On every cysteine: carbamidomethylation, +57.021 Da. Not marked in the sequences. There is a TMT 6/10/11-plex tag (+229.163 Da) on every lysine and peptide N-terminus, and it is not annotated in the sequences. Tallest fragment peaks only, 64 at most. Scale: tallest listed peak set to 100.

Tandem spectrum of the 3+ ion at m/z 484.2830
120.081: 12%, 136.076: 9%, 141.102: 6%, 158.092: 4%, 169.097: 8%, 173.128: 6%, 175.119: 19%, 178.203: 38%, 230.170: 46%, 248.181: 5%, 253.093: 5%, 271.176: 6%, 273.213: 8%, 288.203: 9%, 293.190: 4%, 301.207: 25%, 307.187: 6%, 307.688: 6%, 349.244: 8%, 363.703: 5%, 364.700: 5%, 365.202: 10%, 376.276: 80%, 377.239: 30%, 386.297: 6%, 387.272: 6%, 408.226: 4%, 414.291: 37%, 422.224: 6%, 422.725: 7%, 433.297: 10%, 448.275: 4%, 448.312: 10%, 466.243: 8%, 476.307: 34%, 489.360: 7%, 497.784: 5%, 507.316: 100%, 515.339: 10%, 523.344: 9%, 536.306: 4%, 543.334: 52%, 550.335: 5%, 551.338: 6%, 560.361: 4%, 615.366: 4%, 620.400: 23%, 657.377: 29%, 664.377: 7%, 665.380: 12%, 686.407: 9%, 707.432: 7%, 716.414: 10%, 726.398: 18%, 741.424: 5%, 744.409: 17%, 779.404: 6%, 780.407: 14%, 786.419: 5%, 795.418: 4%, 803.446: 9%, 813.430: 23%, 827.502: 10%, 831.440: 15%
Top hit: ALENSSIMK 99%
Explained intensity: 56%; Bonds covered: 8 of 8; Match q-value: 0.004; Observed mass: 1449.827 Da
Assignments:
mz,ion
230.170,intact tag
273.213,a1
301.207,b1
376.276,y1
386.297,a2
414.291,b2
507.316,y2
515.339,a3
543.334,b3
620.400,y3
657.377,b4
707.432,y4
716.414,a5
726.398,b5-H2O
744.409,b5
803.446,a6
813.430,b6-H2O
831.440,b6

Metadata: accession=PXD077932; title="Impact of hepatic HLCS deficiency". Organism of origin: Mus musculus. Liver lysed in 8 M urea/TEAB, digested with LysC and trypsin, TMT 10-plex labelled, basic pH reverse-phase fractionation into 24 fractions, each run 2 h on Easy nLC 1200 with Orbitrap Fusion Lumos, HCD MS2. Recorded for this sample: run type: fraction series; material: liver; genotype: Hlcs floxed; time: 24 h fasted; tmt mix: eGFP-injected control and iCre-injected Hlcs liver knockout; fraction: 5. The digestion used trypsin. Acquisition: HCD on Orbitrap Fusion Lumos.